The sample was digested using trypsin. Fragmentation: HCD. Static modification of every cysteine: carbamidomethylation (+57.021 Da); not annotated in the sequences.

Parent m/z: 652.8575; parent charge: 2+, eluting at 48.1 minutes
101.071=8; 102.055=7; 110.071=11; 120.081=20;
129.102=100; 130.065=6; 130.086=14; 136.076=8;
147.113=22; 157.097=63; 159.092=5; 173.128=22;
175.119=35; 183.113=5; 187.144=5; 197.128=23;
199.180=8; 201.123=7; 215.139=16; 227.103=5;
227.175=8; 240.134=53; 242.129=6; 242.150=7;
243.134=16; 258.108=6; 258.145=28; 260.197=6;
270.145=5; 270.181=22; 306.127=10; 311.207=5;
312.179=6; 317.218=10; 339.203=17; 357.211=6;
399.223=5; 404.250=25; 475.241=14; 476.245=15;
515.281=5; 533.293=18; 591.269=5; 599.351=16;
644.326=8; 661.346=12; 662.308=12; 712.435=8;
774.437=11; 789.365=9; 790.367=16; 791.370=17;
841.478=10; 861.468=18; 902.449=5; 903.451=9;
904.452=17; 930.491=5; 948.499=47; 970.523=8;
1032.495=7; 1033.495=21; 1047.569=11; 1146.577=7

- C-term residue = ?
  Residue: lysine (K).

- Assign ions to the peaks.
  101.071 Q immonium, 102.055 E immonium, 129.102 a(1), 130.086 y(1)-NH3, 147.113 y(1), 157.097 b(1), 173.128 int. TV-CO, 183.113 int. TV-H2O, 201.123 int. TV, 240.134 b(2)-H2O, 242.150 int. LQ, 258.108 int. QE, 258.145 b(2), 260.197 y(2), 317.218 y(3), 339.203 b(3)-H2O, 357.211 b(3), 404.250 y(4), 515.281 y(5)-H2O, 533.293 y(5), 644.326 y(6)-NH3, 661.346 y(6), 774.437 y(7), 861.468 y(8), 930.491 y(9)-H2O, 948.499 y(9), 1047.569 y(10)

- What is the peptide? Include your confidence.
  (carb)-LTVSSLQESGLK, probability 99%